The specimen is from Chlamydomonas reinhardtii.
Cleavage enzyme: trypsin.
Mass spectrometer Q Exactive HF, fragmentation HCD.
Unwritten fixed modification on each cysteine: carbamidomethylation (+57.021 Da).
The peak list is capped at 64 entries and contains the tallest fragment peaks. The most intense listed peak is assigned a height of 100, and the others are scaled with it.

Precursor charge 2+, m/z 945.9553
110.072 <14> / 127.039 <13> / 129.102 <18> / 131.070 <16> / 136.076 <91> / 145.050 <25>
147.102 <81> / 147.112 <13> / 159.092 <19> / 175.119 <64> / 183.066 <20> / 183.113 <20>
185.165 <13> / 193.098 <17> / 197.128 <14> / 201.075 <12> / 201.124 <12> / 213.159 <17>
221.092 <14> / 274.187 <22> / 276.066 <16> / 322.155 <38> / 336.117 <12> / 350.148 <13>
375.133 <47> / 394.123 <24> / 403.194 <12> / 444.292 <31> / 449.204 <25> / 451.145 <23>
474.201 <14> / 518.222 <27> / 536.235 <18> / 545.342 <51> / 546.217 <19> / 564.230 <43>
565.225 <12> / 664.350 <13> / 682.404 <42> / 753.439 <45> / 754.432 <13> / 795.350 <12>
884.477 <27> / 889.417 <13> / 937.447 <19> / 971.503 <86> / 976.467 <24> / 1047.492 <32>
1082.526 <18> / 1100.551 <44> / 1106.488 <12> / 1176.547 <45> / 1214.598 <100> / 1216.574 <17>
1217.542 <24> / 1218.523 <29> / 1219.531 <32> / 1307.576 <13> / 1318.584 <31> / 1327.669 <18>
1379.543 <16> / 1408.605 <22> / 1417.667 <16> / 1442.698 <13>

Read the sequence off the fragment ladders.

The precursor at m/z 945.9553, charge 2+, has a neutral mass of 1889.896 Da.

y series from the C-terminal end, starting value H2O + H+ (19.018):
y1 175.119: +156.101 = R
y2 274.187: +99.068 = V
y4 444.292: +170.105 = a gap (could be A + V, or G + L/I, in either order)
y5 545.342: +101.050 = T
y6 682.404: +137.062 = H
y7 753.439: +71.035 = A
y8 884.477: +131.038 = M
y9 971.503: +87.026 = S
y10 1100.551: +129.048 = E
y11 1214.598: +114.047 = N
y12 1327.669: +113.071 = L/I
y13 1442.698: +115.029 = D
Delta (MH+ - last y): 448.21 = unidentified residues

Starting from a proton (1.007), the b series reads from the N-terminus:
b(n) 449.204: +448.197 = unidentified residues
b(n) 564.230: +115.026 = D

That gives <gap 448.197>DLNESMAHT<gap 170.105>VR; these steps do not settle the rest. Any L could be I.

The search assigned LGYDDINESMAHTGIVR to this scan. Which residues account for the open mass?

LGYD weighs 448.196, for the gap of 448.197.
GI weighs 170.106, for the gap of 170.105.
The peptide's calculated mass is 1889.894 Da.

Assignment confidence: 99%
Peak labels:
175.12 → y1
274.19 → y2
444.29 → y4
545.34 → y5
682.40 → y6
753.44 → y7
884.48 → y8
971.50 → y9
1100.55 → y10
1214.60 → y11
1327.67 → y12
664.35 → y12^2
1442.70 → y13
889.42 → y16^2
449.20 → b4
564.23 → b5
1082.53 → y10-H2O
546.22 → b5-H2O
536.24 → a5
937.45 → precursor-NH3^2
185.17 → IV-CO internal
193.10 → GY-CO internal
213.16 → IV internal
221.09 → GY internal
336.12 → GYD internal
394.12 → YDD internal
451.15 → GYDD internal
110.07 → imm. H
136.08 → imm. Y